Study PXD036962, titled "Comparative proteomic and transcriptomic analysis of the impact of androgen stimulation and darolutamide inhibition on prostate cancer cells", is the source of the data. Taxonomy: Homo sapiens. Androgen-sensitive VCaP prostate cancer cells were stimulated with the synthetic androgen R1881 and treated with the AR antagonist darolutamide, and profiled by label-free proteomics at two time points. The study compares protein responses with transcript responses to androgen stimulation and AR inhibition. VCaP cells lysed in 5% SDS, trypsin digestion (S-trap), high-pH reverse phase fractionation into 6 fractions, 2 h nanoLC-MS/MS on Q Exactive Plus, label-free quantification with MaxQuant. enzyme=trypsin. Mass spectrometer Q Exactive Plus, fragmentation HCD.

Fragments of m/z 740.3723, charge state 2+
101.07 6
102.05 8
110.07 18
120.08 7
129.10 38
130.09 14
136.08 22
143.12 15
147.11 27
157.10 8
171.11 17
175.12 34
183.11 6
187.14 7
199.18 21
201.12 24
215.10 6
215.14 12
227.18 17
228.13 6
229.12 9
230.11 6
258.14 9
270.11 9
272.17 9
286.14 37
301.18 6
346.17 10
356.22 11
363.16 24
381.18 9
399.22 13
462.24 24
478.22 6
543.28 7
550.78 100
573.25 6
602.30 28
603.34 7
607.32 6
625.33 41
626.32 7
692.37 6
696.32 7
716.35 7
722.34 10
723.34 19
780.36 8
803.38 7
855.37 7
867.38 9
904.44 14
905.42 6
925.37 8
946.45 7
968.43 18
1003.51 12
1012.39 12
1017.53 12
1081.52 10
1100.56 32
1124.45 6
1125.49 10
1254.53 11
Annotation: 147.11 -> y1; 723.34 -> y7; 780.36 -> y8; 867.38 -> y9; 968.43 -> y10; 1081.52 -> y11; 286.14 -> b3; 399.22 -> b4; 129.10 -> y1-18; 130.09 -> y1-17; 904.44 -> y10-64; 258.14 -> a3; 102.05 -> immonium E
Call: ADVIITSGGVSM[+15.9949]GEK (prob. 0.98)
Formula: C61H106N16O24S
Intensity explained: 24%
Bonds covered: 7 of 14
Source protein: Gephyrin (GPHN, Q9NQX3)
Order not fixed by the main ion series: A1-V3, G9-E14